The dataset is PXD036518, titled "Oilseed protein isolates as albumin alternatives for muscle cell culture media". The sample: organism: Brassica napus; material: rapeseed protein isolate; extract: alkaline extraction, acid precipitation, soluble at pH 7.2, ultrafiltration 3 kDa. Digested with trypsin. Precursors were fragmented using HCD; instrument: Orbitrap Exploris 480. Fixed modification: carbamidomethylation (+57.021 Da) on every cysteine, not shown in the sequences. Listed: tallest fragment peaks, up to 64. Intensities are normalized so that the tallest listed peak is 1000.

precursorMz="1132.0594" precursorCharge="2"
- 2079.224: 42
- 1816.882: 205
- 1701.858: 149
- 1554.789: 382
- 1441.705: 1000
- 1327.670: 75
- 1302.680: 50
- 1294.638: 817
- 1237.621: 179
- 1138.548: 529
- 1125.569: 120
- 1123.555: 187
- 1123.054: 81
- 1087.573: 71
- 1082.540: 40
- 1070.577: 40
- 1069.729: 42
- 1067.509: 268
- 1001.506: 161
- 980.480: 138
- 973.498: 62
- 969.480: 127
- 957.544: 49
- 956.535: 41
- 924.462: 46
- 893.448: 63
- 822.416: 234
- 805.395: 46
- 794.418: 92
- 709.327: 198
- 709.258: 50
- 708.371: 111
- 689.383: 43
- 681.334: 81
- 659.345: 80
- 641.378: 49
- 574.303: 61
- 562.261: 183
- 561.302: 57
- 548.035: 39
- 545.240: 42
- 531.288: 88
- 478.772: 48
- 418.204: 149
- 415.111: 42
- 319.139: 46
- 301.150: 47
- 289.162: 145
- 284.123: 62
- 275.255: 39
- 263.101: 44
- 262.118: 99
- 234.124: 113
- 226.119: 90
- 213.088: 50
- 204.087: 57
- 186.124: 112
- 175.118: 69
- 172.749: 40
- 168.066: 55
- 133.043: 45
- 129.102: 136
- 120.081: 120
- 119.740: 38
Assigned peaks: 175.118 is y1 +R, 289.162 is y3 +GG, 418.204 is y4 +E, 531.288 is y5 +I, 659.345 is y6 +Q, 893.448 is y8 +AY, 980.480 is y9 +S, 1067.509 is y10 +S, 1138.548 is y11 +A, 1237.621 is y12 +V, 1294.638 is y13 +G, 1554.789 is y15 +IF, 1701.858 is y16 +F, 1816.882 is y17 +D, 1001.506 is y19²⁺ +GK, 262.118 is b2 +NF, 319.139 is b3 +G, 562.261 is b5 +KD, 709.327 is b6 +F, 822.416 is b7 +I, 969.480 is b8 +F, 1125.569 is b10 +GV, 1441.705 is b14, 545.240 is b5-NH3, 805.395 is b7-NH3, 234.124 is a2, 681.334 is a6, 794.418 is a7, 1123.054 is precursor-H2O²⁺, 1123.555 is precursor-NH3²⁺, 186.124 is internal GK, 263.101 is internal DF, 301.150 is internal GKD, 120.081 is imm. F
First choice: NFGKDFIFGVASSAYQIEGGR (50%); NFGKDFLFGVASSAYQIEGGR (50%)
Observed mass: 2262.104 Da